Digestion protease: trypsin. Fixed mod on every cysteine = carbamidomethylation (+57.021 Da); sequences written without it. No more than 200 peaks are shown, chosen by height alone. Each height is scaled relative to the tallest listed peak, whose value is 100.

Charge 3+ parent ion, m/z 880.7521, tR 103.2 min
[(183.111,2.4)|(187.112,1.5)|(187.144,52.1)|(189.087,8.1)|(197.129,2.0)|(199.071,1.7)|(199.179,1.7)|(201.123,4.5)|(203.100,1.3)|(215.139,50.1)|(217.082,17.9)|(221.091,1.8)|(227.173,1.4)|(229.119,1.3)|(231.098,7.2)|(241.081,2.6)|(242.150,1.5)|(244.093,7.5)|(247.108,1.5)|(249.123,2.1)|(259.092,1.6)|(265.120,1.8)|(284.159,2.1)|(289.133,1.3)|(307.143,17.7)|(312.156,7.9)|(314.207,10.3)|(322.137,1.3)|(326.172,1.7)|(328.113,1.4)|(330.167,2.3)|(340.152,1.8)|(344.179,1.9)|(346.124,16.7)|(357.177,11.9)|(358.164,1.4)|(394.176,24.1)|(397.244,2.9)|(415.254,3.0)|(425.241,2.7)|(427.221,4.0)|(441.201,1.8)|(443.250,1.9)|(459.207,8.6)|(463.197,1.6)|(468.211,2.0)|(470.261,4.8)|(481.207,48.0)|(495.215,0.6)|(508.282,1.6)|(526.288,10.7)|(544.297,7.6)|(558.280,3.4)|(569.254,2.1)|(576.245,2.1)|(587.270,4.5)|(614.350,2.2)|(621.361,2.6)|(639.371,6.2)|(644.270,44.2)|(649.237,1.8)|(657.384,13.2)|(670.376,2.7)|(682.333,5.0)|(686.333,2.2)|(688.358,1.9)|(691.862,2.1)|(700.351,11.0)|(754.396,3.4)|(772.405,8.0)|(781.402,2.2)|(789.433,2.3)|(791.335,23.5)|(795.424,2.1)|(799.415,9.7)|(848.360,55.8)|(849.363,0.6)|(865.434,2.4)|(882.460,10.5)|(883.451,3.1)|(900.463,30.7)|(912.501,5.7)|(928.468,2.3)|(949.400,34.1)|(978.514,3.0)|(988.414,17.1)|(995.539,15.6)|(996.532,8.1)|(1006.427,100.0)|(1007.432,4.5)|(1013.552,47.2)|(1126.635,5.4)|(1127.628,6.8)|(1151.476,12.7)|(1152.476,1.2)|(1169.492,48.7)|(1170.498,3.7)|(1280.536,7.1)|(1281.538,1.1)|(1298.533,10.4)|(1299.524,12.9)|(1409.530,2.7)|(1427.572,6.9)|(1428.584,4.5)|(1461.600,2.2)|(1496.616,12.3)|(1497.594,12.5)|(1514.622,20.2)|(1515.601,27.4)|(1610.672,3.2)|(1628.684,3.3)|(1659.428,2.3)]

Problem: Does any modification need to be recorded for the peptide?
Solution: No, there is none to report.

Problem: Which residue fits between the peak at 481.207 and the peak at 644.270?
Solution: The distance between the peaks is 163.063, which fits the residue mass of tyrosine (Y), 163.063.

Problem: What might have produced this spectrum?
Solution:
1. TLVTELDQLISEEYGTGFYSSCK | 99%

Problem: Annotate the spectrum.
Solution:
int(VT-H2O) 183.111
a2 187.144
int(SE-CO) 189.087
b2-H2O 197.129
int(SE-H2O) 199.071
int(LI-CO) 199.179
int(VT) 201.123
b2 215.139
int(SE) 217.082
int(YG) 221.091
int(LI) 227.173
int(LD) 229.119
int(TE) 231.098
int(EE-H2O) 241.081
int(QL) 242.150
int(DQ) 244.093
int(EE) 259.092
y2-H2O 289.133
y2 307.143
int(VTE-H2O) 312.156
b3 314.207
int(YGT) 322.137
int(TEL-H2O) 326.172
int(SEE-H2O) 328.113
int(VTE) 330.167
int(ELD-H2O) 340.152
int(TEL) 344.179
int(SEE) 346.124
int(LDQ) 357.177
int(ELD) 358.164
y3 394.176
b4-H2O 397.244
b4 415.254
int(LVTE) 443.250
int(TELD) 459.207
y4-H2O 463.197
int(LDQL) 470.261
y4 481.207
b5-H2O 526.288
b5 544.297
y10-H2O++ 576.245
b6-H2O 639.371
y5 644.270
b6 657.384
b7-H2O 754.396
b7 772.405
y6 791.335
y7 848.360
y7 M+1 849.363
b8-H2O 882.460
b8 900.463
y8 949.400
y9-H2O 988.414
b9-H2O 995.539
y9 1006.427
y9 M+1 1007.432
b9 1013.552
b10 1126.635
y10-H2O 1151.476
y10-H2O M+1 1152.476
y10 1169.492
y10 M+1 1170.498
y11-H2O 1280.536
y11-H2O M+1 1281.538
y11 1298.533
y12 1427.572
y12 M+1 1428.584
y13-NH3 1497.594
y13 1514.622
y14-NH3 1610.672

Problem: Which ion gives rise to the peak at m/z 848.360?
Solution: The peak at m/z 848.360 is the ion y7, which here means the last 7 residues (GFYSSCK), charge 1+.

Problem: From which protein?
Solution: SSD domain-containing protein (SMACR_00676, A0A8S8ZV52), residues 144 to 166.